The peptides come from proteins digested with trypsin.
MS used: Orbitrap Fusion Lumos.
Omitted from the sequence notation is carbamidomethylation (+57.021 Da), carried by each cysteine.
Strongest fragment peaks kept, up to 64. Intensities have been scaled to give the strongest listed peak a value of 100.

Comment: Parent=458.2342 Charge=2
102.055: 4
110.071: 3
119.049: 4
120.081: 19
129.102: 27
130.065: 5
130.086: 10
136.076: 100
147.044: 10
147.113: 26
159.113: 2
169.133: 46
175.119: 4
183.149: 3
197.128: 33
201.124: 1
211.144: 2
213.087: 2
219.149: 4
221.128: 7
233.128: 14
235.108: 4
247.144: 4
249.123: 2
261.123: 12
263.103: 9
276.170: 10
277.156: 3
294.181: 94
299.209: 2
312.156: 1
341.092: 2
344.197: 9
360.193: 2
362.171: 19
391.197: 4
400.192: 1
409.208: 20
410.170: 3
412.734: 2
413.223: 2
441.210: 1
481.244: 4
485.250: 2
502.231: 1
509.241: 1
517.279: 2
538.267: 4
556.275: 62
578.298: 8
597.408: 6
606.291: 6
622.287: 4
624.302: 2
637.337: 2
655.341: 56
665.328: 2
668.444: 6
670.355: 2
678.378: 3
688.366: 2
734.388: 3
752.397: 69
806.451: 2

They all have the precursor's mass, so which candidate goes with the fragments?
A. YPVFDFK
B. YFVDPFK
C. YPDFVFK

Answer: A
Matches among the b and y ions: 9 for A, 4 for B and 6 for C.

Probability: 99%
Annotated peaks:
136.076,imm(Y)
294.181,y2
752.397,y6
556.275,y4
655.341,y5
169.133,int. PV-CO
197.128,int. PV
129.102,y1-H2O
147.113,y1
409.208,y3
120.081,imm(F)
362.171,int. VFD
233.128,a2
261.123,b2
130.086,y1-NH3
276.170,y2-H2O
344.197,int. PVF
263.103,int. FD
606.291,int. PVFDF
538.267,y4-H2O
391.197,y3-H2O
235.108,int. FD-CO
219.149,int. VF-CO
622.287,b5
247.144,int. VF
410.170,int. FDF
734.388,y6-H2O
277.156,y2-NH3
360.193,b3
637.337,y5-H2O
509.241,int. VFDF